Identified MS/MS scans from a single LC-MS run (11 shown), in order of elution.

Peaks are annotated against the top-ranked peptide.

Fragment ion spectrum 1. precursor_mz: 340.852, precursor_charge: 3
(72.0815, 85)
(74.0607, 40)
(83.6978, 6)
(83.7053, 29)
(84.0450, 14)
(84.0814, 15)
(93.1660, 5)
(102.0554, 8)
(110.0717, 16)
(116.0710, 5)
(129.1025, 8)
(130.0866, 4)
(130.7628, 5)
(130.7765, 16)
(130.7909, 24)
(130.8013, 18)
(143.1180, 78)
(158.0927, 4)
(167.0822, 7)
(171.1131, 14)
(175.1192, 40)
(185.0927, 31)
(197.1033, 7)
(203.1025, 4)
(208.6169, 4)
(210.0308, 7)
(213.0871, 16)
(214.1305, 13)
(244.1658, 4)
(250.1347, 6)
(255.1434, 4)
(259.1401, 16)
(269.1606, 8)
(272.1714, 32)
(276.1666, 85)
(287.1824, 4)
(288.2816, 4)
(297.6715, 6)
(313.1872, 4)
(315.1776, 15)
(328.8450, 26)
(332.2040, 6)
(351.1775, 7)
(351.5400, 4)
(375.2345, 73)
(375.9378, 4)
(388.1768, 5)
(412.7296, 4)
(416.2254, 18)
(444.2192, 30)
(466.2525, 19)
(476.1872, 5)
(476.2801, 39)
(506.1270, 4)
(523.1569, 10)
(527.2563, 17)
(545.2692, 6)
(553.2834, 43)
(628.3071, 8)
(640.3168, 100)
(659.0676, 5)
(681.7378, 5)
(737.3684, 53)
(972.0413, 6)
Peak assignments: 175.1192: y1 +R; 276.1666: y2 +T; 375.2345: y3 +V; 476.2801: y4 +T; 214.1305: b2 +GR; 315.1776: b3 +T; 158.0927: b3^2; 444.2192: b4 +E; 545.2692: b5 +T; 259.1401: y2-17; 197.1033: b2-17; 527.2563: b5-18; 628.3071: b6-18; 287.1824: a3; 416.2254: a4; 72.0815: imm. V; 74.0607: imm. T; 84.0450: imm. E-18; 102.0554: imm. E
Call: GRTETTVTR
Probability correct: 99%
Alternatives: none in contention
Molecular formula: C40H73N15O16 | Cleavages seen: 7 of 8 | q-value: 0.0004 | Protein: HCLS1-associated protein X-1 (HAX1, O00165) | Position in protein: 234-242 | Measured neutral mass: 1019.534 Da | Stretches of unproven order: G1-R2
Further peaks fit a co-eluting peptide: AVDPSSGHPR/3 at m/z 341.50, with 171.1131: b2; 272.1714: y2; 466.2525: y4; 553.2834: y5; 640.3168: y6; 737.3684: y7

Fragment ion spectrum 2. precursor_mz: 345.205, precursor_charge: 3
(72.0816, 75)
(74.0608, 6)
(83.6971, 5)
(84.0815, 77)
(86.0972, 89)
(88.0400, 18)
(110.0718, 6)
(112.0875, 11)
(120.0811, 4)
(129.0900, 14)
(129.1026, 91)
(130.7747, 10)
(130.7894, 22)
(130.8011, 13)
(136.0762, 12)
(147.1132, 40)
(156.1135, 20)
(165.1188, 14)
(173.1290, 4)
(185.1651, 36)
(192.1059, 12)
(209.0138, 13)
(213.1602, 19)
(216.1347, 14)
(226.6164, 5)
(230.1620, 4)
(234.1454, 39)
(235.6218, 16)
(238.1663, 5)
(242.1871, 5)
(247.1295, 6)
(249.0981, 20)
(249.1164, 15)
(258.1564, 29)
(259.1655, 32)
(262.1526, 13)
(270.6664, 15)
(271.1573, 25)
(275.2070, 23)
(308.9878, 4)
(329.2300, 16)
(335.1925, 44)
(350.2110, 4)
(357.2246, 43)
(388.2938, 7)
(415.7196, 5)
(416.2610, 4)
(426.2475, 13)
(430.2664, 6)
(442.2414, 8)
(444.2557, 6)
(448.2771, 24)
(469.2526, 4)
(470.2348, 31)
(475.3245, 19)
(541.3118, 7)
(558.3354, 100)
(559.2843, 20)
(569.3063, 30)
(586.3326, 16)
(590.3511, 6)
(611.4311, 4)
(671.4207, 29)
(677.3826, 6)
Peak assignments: 147.1132: y1 +K; 74.0608: y1^2; 275.2070: y2 +K; 388.2938: y3 +I; 475.3245: y4 +S; 238.1663: y4^2; 590.3511: y5 +D; 677.3826: y6 +S; 258.1564: b2 +RT; 357.2246: b3 +V; 444.2557: b4 +S; 559.2843: b5 +D; 129.1026: y1-18; 426.2475: b4-18; 230.1620: a2; 329.2300: a3; 416.2610: a4; 72.0816: imm. V; 84.0815: imm. K-17; 86.0972: imm. L/I; 88.0400: imm. D; 112.0875: imm. R-17
Call: RTVSDSIKK
Probability correct: 99%
Alternatives: none in contention
Molecular formula: C43H80N14O15 | Cleavages seen: 7 of 8 | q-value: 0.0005 | Protein: Talin-1 (TLN1, Q9Y490) | Position in protein: 1638-1646 | Measured neutral mass: 1032.593 Da | Stretches of unproven order: R1-T2

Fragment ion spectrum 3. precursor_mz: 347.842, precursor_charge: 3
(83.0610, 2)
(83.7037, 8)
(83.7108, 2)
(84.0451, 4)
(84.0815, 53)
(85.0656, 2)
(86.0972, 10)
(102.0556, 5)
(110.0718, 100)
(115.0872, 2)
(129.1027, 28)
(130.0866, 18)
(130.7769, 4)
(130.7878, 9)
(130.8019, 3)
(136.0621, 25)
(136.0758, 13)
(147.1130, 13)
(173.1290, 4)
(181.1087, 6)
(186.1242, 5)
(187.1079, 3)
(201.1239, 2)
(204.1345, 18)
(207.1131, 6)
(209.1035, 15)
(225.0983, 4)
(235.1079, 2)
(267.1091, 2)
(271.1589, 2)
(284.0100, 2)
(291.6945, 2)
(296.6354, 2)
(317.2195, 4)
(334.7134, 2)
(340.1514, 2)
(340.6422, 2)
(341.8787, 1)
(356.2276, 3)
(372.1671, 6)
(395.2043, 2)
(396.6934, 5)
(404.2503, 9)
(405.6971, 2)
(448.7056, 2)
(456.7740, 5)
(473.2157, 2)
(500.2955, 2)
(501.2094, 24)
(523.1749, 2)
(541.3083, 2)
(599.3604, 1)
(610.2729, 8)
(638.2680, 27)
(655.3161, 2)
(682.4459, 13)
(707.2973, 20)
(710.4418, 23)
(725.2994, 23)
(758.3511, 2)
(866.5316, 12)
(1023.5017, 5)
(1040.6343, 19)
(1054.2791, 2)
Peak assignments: 147.1130: y1 +K; 204.1345: y2 +G; 317.2195: y3 +L; 404.2503: y4 +S; 541.3083: y5 +H; 271.1589: y5^2; 209.1035: b2 +HA; 372.1671: b3 +Y; 501.2094: b4 +E; 638.2680: b5 +H; 725.2994: b6 +S; 129.1027: y1-18; 130.0866: y1-17; 186.1242: y2-18; 187.1079: y2-17; 707.2973: b6-18; 181.1087: a2; 473.2157: a4; 610.2729: a5; 173.1290: int SL-28; 201.1239: int SL; 207.1131: int AY-28; 225.0983: int HS; 235.1079: int AY; 267.1091: int EH; 395.2043: int HSLG; 84.0451: imm. E-18; 84.0815: imm. K-17; 86.0972: imm. L/I; 102.0556: imm. E; 110.0718: imm. H; 136.0758: imm. Y
Call: HAYEHSLGK
Probability correct: 99%
Alternatives: none in contention
Molecular formula: C46H68N14O14 | Cleavages seen: 7 of 8 | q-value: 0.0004 | Protein: Perilipin-3 (PLIN3, O60664) | Position in protein: 249-257 | Measured neutral mass: 1040.504 Da | Stretches of unproven order: H1-A2

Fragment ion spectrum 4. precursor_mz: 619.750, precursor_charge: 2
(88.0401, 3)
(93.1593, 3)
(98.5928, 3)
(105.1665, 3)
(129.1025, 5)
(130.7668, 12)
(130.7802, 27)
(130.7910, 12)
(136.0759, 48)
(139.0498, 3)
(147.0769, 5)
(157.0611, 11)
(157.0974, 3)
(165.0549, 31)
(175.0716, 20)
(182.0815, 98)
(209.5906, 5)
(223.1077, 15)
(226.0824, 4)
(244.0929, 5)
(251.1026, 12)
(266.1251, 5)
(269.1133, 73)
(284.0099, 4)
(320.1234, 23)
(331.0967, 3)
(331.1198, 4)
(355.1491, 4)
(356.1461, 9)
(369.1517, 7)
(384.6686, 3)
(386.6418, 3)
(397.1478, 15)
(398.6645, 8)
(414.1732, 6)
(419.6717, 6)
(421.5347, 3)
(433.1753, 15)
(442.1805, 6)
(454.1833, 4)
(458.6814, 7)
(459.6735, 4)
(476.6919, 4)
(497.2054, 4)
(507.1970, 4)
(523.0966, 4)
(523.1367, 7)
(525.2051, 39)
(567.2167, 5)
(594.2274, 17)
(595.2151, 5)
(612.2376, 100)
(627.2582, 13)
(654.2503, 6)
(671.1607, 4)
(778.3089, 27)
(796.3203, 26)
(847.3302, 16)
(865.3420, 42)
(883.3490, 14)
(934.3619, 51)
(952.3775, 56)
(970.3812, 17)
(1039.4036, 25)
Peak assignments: 182.0815: y1 +Y; 269.1133: y2 +S; 356.1461: y3 +S; 627.2582: y6 +PSS; 397.1478: b4; 525.2051: b5 +Q; 612.2376: b6 +S; 355.1491: b7^2 +P; 796.3203: b8 +S; 398.6645: b8^2; 883.3490: b9 +S; 442.1805: b9^2; 970.3812: b10 +S; 251.1026: y2-18; 507.1970: b5-18; 594.2274: b6-18; 595.2151: b6-17; 778.3089: b8-18; 865.3420: b9-18; 433.1753: b9-18^2; 952.3775: b10-18; 476.6919: b10-18^2; 1039.4036: b11-18; 369.1517: a4; 147.0769: int SS-28; 157.0611: int SS-18; 175.0716: int SS; 266.1251: int HQ; 88.0401: imm. D; 136.0759: imm. Y
Call: GSDHQSPSSSSY
Probability correct: 99%
Alternatives: none in contention
Molecular formula: C49H71N15O23 | Cleavages seen: 8 of 11 | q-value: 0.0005 | Protein: Zinc finger and BTB domain-containing protein 43 (ZBTB43, O43298) | Position in protein: 137-148 | Measured neutral mass: 1237.485 Da | Stretches of unproven order: G1-H4

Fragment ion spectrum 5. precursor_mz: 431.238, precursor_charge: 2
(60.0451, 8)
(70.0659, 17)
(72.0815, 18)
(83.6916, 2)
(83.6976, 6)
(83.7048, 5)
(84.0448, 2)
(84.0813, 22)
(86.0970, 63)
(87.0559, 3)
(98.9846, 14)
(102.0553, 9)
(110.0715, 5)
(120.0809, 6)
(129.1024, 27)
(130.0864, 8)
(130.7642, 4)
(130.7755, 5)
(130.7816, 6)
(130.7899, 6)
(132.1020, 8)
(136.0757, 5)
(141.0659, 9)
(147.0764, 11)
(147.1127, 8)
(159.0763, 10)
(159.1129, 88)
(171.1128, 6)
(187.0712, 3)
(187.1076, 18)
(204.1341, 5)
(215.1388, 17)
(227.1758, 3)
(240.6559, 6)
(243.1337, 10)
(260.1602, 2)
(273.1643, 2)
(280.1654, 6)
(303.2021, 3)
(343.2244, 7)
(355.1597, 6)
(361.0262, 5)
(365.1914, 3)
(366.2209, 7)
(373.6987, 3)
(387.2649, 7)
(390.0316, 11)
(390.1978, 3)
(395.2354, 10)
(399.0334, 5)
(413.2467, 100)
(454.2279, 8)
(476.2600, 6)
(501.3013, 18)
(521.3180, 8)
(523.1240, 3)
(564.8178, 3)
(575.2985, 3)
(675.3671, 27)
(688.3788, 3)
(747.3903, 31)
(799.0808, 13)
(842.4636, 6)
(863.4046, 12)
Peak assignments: 147.1127: y1 +K; 204.1341: y2 +G; 303.2021: y3 +V; 501.3013: y5 +PT; 675.3671: y7 +SS; 187.1076: b2 +SV; 129.1024: y1-18; 130.0864: y1-17; 60.0451: a1; 159.1129: a2; 70.0659: imm. P; 72.0815: imm. V; 84.0813: imm. K-17
Call: SVSSPTVGK
Probability correct: 99%
Alternatives: none in contention
Molecular formula: C36H64N10O14 | Cleavages seen: 5 of 8 | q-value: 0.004 | Protein: Zinc finger protein Eos (IKZF4, Q9H2S9) | Position in protein: 238-246 | Measured neutral mass: 860.461 Da | Stretches of unproven order: S1-V2, P5-T6

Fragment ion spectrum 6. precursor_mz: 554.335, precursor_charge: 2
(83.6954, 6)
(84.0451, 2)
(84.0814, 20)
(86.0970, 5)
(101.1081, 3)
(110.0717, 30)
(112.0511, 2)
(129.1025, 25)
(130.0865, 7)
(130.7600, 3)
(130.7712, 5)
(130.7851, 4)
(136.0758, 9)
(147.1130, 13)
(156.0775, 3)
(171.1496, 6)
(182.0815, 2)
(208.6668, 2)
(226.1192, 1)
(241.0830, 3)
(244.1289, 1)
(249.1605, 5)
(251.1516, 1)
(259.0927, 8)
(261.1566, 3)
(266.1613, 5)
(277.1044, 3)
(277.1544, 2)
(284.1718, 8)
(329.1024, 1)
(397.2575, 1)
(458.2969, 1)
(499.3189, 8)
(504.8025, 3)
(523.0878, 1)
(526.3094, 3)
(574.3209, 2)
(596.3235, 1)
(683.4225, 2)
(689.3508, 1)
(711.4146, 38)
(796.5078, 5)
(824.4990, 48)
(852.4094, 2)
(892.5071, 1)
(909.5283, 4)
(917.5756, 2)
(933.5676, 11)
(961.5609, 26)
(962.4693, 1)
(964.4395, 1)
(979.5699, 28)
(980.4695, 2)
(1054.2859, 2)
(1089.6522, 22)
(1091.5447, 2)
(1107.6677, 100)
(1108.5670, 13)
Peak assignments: 147.1130: y1 +K; 284.1718: y2 +H; 397.2575: y3 +I; 909.5283: y7; 504.8025: y8^2 +V; 711.4146: b6; 824.4990: b7 +I; 961.5609: b8 +H; 129.1025: y1-18; 130.0865: y1-17; 266.1613: y2-18; 892.5071: y7-17; 171.1496: a2; 683.4225: a6; 796.5078: a7; 933.5676: a8; 1107.6677: precursor; 84.0451: imm. E-18; 84.0814: imm. K-17; 86.0970: imm. L/I; 101.1081: imm. K; 110.0717: imm. H
Call: VVQRVEIHK
Probability correct: 99%
Alternatives: none in contention
Molecular formula: C49H86N16O13 | Cleavages seen: 5 of 8 | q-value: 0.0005 | Protein: Tax1-binding protein 3 (TAX1BP3, O14907) | Position in protein: 12-20 | Measured neutral mass: 1106.655 Da | Stretches of unproven order: Q3-E6

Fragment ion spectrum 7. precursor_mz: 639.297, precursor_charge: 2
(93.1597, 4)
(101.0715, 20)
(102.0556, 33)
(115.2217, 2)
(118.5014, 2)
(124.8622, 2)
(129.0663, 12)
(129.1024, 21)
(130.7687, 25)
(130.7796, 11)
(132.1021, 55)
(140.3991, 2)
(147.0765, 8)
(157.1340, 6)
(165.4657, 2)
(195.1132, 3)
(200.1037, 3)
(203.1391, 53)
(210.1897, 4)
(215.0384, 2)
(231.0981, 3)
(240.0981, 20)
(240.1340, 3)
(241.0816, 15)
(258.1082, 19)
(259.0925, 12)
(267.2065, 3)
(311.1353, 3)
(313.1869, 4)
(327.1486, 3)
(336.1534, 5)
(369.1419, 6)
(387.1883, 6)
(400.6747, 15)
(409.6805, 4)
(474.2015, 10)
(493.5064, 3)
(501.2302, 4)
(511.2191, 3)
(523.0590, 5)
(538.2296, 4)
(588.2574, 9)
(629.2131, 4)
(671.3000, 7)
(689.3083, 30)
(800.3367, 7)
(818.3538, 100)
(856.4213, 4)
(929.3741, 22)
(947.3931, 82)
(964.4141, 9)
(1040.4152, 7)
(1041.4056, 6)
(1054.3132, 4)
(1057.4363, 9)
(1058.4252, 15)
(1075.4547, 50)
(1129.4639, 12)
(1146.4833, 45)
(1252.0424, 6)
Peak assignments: 132.1021: y1 +L; 203.1391: y2 +A; 387.1883: b3 +KEE; 501.2302: b4 +N; 588.2574: b5 +S; 689.3083: b6 +T; 818.3538: b7 +E; 409.6805: b7^2; 947.3931: b8 +E; 474.2015: b8^2; 1075.4547: b9 +Q; 538.2296: b9^2; 1146.4833: b10 +A; 313.1869: y3-18; 240.1340: b2-18; 671.3000: b6-18; 336.1534: b6-18^2; 800.3367: b7-18; 400.6747: b7-18^2; 1057.4363: b9-18; 1058.4252: b9-17; 1129.4639: b10-17; 200.1037: int QA; 231.0981: int TE; 240.0981: int EQ-18; 241.0816: int EE-18; 258.1082: int EQ; 259.0925: int EE; 101.0715: imm. Q; 102.0556: imm. E
Call: KEENSTEEQAL
Probability correct: 99%
Alternatives: none in contention
Molecular formula: C51H84N14O24 | Cleavages seen: 8 of 10 | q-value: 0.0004 | Protein: Something about silencing protein 10 (UTP3, Q9NQZ2) | Position in protein: 392-402 | Measured neutral mass: 1276.579 Da | Stretches of unproven order: K1-E3

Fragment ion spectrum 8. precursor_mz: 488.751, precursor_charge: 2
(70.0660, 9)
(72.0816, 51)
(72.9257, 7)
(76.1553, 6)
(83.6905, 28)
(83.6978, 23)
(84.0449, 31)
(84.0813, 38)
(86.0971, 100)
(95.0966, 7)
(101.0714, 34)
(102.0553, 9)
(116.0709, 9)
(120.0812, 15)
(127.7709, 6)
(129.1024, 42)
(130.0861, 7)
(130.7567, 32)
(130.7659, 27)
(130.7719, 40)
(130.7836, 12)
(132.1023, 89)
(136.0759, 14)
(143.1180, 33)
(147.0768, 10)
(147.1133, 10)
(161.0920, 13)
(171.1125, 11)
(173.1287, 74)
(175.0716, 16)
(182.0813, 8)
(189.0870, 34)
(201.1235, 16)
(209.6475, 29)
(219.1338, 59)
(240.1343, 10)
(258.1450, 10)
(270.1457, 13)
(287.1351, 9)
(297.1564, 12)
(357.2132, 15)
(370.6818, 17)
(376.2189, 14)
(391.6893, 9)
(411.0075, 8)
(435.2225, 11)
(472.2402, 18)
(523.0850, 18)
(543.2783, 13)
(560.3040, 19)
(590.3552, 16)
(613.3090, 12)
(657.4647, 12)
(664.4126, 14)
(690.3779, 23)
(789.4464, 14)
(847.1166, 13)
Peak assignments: 132.1023: y1 +L; 219.1338: y2 +S; 258.1450: b2 +KE; 357.2132: b3 +V; 472.2402: b4 +D; 543.2783: b5 +A; 201.1235: y2-18; 240.1343: b2-18; 370.6818: b7-18^2; 287.1351: int AQS; 72.0816: imm. V; 84.0449: imm. E-18; 84.0813: imm. K-17; 86.0971: imm. L/I; 101.0714: imm. Q; 102.0553: imm. E
Call: KEVDAQSSL
Probability correct: 99%
Alternatives: none in contention
Molecular formula: C40H69N11O17 | Cleavages seen: 6 of 8 | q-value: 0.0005 | Protein: Nesprin-1 (SYNE1, Q8NF91) | Position in protein: 6847-6855 | Measured neutral mass: 975.487 Da | Stretches of unproven order: K1-E2, Q6-S7

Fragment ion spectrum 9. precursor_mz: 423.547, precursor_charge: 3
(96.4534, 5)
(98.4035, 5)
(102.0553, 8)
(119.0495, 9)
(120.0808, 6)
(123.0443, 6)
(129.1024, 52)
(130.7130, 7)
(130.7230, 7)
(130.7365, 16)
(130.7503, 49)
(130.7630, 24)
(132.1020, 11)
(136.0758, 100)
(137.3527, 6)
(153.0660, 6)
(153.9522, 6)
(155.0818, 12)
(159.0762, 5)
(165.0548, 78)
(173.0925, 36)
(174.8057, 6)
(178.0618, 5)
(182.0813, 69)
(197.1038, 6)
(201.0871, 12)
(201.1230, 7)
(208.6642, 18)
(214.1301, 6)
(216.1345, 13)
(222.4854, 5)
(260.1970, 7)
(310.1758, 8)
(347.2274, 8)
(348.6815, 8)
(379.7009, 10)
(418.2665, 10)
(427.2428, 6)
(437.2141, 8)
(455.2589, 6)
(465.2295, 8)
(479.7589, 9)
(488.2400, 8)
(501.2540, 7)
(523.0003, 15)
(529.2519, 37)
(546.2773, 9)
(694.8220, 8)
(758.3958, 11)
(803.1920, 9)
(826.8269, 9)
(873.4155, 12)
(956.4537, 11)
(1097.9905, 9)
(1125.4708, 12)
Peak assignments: 182.0813: y1 +Y; 214.1301: b2 +GR; 529.2519: b4 +WE; 758.3958: b6 +KT; 379.7009: b6^2; 873.4155: b7 +D; 437.2141: b7^2; 197.1038: b2-17; 501.2540: a4; 102.0553: imm. E; 136.0758: imm. Y
Call: GRWEKTDLTY
Probability correct: 99%
Alternatives: none in contention
Molecular formula: C57H85N15O18 | Cleavages seen: 5 of 9 | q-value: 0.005 | Protein: Stromelysin-3 (MMP11, P24347) | Position in protein: 103-112 | Measured neutral mass: 1267.619 Da | Stretches of unproven order: G1-R2, W3-E4, K5-T6, L8-T9

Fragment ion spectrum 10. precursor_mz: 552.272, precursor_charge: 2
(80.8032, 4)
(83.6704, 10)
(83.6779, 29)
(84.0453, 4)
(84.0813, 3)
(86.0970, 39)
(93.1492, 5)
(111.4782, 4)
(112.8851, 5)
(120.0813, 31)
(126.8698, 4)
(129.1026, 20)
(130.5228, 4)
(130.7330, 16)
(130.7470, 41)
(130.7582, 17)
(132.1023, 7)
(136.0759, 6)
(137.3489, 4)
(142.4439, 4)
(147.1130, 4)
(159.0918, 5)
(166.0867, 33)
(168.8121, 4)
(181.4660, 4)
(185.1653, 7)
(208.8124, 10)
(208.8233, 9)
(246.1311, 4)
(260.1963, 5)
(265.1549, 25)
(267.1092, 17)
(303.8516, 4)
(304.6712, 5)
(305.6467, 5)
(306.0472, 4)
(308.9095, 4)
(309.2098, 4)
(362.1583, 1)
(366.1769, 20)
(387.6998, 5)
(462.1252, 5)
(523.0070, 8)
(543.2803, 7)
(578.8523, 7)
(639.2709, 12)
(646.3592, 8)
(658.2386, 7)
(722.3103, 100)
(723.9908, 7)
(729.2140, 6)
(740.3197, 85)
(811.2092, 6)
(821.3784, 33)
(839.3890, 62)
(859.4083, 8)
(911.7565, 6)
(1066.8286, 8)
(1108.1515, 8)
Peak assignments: 166.0867: y1 +F; 265.1549: y2 +V; 267.1092: b2 +HE; 366.1769: b3 +V; 639.2709: b6 +SGE; 740.3197: b7 +T; 839.3890: b8 +V; 722.3103: b7-18; 821.3784: b8-18; 84.0453: imm. E-18; 120.0813: imm. F
Call: HEVSGETVVF
Probability correct: 99%
Alternatives: none in contention
Molecular formula: C49H74N12O17 | Cleavages seen: 6 of 9 | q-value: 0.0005 | Protein: Proteasome adapter and scaffold protein ECM29 (ECPAS, Q5VYK3) | Position in protein: 1040-1049 | Measured neutral mass: 1102.529 Da | Stretches of unproven order: H1-E2, S4-E6

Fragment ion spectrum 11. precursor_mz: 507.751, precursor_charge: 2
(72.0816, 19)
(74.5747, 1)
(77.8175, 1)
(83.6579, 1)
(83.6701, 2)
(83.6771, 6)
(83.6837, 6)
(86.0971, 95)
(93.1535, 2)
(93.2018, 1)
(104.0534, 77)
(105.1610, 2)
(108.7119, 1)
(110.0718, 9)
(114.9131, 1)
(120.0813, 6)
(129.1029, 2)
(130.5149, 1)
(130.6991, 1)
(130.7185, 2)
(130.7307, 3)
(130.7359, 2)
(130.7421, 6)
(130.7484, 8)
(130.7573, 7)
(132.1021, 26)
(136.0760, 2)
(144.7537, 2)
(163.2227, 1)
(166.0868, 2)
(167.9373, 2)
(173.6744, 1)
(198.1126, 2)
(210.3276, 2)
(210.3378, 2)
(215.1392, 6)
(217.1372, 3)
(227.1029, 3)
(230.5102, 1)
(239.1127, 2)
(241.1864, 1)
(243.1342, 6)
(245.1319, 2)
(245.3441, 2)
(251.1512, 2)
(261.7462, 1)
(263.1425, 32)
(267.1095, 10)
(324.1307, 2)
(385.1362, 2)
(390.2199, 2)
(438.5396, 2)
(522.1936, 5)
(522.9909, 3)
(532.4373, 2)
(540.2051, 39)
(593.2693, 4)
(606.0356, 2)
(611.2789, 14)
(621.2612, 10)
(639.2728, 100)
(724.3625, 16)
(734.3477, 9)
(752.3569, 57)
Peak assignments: 132.1021: y1 +L; 263.1425: y2 +M; 267.1095: b2 +HE; 324.1307: b3 +G; 540.2051: b5 +TD; 639.2728: b6 +V; 752.3569: b7 +I; 245.1319: y2-18; 522.1936: b5-18; 621.2612: b6-18; 734.3477: b7-18; 239.1127: a2; 611.2789: a6; 724.3625: a7; 72.0816: imm. V; 86.0971: imm. L/I; 104.0534: imm. M; 110.0718: imm. H
Call: HEGTDVIML
Probability correct: 99%
Alternatives: none in contention
Molecular formula: C43H71N11O15S | Cleavages seen: 6 of 8 | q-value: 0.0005 | Protein: AP-3 complex subunit delta-1 (AP3D1, O14617) | Position in protein: 103-111 | Measured neutral mass: 1013.487 Da | Stretches of unproven order: H1-E2, T4-D5

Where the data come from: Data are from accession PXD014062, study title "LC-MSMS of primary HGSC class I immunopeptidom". Sample organism: Homo sapiens. Survey of the MHC class I immunopeptidome of primary high-grade serous ovarian cancer tumors to find tumor-specific antigens, including those from non-exonic and aberrantly expressed sequences. Each tumor was analysed separately, with some tumors injected twice; there are no treatment or control groups. Tumor homogenized in CHAPS lysis buffer; MHC class I peptides immunoprecipitated with W6/32 antibody beads, dried; nano-LC C18 56-min gradient on Q Exactive HF, data-dependent top-20 MS/MS. Experimental condition: material: ovarian tumor tissue; clinical group: high-grade serous ovarian carcinoma; extract: MHC class I immunoprecipitated peptides (W6/32). Data were acquired on peptides that had not been treated with a protease. Instrument of acquisition: Q Exactive HF.